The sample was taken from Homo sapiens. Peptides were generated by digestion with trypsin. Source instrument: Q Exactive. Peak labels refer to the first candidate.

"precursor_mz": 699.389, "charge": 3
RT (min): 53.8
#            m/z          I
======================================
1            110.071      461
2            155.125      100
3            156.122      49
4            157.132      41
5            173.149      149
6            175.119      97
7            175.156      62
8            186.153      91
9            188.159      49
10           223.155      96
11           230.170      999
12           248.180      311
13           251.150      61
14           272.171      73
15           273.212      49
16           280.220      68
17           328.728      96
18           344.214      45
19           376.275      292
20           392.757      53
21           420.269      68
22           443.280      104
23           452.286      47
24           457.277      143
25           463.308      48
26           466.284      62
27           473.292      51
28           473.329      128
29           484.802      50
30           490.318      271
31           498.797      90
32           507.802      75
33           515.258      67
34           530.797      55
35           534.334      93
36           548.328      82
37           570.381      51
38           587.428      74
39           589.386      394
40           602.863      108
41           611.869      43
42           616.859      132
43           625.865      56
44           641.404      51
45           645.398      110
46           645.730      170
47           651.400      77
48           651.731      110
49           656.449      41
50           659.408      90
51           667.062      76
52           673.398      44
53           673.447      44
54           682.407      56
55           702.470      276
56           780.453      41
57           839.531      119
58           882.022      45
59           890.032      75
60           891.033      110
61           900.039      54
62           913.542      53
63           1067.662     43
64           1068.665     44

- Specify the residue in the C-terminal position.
  Lysine, K.

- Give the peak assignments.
  m/z 376.28: y1 +K(+229.16)
m/z 490.32: y2 +N
m/z 589.39: y3 +V
m/z 702.47: y4 +L
m/z 839.53: y5 +H
m/z 420.27: y5++
m/z 587.43: b1 +(+229.16)-K(+229.16)
m/z 473.29: y2-NH3
m/z 656.45: b2-H3PO4
m/z 328.73: b2-H3PO4++
m/z 392.76: b3-H3PO4++
m/z 913.54: b4-H3PO4
m/z 457.28: b4-H3PO4++
m/z 530.80: b5-H3PO4++
m/z 110.07: imm(H)
m/z 230.17: intact tag

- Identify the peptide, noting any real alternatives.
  {"(+229.16)-K(+229.16)S(+79.97)QEM(+15.99)VHLVNK(+229.16)": 0.99}

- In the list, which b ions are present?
  b1.